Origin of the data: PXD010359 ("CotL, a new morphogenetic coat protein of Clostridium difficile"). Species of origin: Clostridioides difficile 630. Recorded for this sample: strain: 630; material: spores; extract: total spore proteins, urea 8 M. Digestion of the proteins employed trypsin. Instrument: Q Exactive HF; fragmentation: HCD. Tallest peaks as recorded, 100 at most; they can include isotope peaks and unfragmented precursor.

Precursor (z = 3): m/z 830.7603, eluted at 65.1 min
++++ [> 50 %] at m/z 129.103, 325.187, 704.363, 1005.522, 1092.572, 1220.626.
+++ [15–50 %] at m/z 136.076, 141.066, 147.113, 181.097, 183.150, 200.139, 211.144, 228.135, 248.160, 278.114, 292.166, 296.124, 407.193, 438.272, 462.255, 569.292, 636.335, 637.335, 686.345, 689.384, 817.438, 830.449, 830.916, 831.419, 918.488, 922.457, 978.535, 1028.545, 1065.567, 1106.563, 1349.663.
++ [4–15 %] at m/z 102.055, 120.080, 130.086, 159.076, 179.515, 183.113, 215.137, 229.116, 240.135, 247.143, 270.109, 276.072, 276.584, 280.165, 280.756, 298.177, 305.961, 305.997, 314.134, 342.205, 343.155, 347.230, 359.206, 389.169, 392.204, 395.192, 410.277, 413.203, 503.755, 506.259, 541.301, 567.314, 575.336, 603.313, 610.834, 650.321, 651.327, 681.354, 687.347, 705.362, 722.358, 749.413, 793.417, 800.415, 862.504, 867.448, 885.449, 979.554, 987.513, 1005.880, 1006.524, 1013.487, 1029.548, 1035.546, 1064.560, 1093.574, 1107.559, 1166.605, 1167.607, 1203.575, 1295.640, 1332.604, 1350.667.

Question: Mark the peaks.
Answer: imm E (102.055) | y1-H2O (129.103) | y1-NH3 (130.086) | imm Y (136.076) | y1 (147.113) | internal PI-CO (183.150) | internal IN-CO (200.139) | internal PI (211.144) | internal IN (228.135) | y2 (248.160) | internal PTV-H2O (280.165) | b2 (292.166) | internal DPT-H2O (296.124) | internal PTV (298.177) | internal DPT (314.134) | internal PIN (325.187) | y3 (347.230) | b7-H2O++ (392.204) | b3 (407.193) | internal DPTV (413.203) | internal PINI (438.272) | y4 (462.255) | b9-NH3++ (506.259) | internal PINIE (567.314) | y5 (575.336) | internal PINIEN (681.354) | b6-H2O (686.345) | b6-H2O isotope (687.347) | y6 (689.384) | b6 (704.363) | b6 isotope (705.362) | y7-NH3 (800.415) | y7 (817.438) | y16-NH3++ (885.449) | y8 (918.488) | y9-H2O (987.513) | y9 (1005.522) | y9 isotope (1006.524) | b9 (1028.545) | b9 isotope (1029.548) | y10 (1106.563) | y10 isotope (1107.559) | y11-NH3 (1203.575) | y11 (1220.626) | y12 (1349.663) | y12 isotope (1350.667)

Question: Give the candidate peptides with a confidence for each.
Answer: YKDPTVPINIENTSTQNLDVTK (prob. 99%)

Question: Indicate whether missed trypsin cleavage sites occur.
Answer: Cleavage was missed after K2, for a total of 1.

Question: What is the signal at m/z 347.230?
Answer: m/z: 347.230 | Ion: y3 | Description: the last 3 residues (VTK), charge 1+